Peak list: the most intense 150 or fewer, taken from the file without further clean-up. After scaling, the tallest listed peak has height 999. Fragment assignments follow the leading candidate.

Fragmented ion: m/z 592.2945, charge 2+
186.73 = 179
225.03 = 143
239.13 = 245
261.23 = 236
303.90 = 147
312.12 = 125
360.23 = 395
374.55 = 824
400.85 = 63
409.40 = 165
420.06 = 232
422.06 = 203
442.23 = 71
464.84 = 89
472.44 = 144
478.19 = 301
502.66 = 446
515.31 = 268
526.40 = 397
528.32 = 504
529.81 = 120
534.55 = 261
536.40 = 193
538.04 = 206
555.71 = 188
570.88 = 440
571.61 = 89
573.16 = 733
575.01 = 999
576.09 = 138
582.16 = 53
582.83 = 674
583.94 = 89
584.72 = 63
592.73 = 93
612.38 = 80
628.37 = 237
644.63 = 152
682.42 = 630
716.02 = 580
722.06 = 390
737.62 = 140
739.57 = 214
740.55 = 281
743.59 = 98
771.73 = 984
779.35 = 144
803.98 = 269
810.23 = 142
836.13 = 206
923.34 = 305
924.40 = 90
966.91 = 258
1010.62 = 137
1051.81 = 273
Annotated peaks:
239.13,b2
261.23,y2
312.12,a3
374.55,y3
526.40,b11^2
573.16,y6
582.83,p-H2O^2
644.63,y7
682.42,b7
739.57,b8
923.34,b10
924.40,b10 13C
1051.81,b11
Best hit: HTTEAAAGALQN (prob. 99%)
Formula: C48H78N16O19; Calculated monoisotopic mass: 1182.5629 Da; Precursor mass error: +9.7 ppm; Explained intensity: 32%; Bonds covered: 8 of 11; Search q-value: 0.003; Protein match: Plakophilin-3 (PKP3, Q9Y446); Neutral mass: 1182.574 Da

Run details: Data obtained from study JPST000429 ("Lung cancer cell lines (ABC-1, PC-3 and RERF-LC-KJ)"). Organism of origin: Homo sapiens. Recorded for this sample: strain: ABC-1; material: cells; health: lung adenocarcinoma. Digestion protease: trypsin. The instrument was LTQ Orbitrap, and the fragmentation method was CID. Fragment masses are of low resolution, good to about 0.5 m/z.